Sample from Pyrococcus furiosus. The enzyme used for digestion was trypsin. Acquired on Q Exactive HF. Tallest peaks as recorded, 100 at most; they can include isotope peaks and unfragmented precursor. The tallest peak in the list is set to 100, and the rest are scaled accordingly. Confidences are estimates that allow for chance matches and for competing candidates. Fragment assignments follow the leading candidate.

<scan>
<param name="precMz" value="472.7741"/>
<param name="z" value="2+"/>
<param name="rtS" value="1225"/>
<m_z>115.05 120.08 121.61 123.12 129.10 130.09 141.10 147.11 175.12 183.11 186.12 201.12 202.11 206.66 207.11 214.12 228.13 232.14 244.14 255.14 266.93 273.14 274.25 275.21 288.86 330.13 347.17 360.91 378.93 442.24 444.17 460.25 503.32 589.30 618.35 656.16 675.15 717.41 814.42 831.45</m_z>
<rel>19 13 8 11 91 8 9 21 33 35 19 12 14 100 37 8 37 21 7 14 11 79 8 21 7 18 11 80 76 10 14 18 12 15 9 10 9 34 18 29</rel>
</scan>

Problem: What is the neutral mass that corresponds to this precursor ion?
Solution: 943.534 Da, i.e. (m/z − 1.00728) × 2.

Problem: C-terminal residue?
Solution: Lysine, i.e. K.

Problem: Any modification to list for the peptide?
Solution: No, nothing to report.

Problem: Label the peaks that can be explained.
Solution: 147.11: y1 | 275.21: y2 | 503.32: y4 | 717.41: y6 | 831.45: y7 | 228.13: b2 | 129.10: y1-H2O | 130.09: y1-NH3 | 814.42: y7-NH3

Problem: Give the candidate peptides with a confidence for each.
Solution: INVDDLKK (almost certain)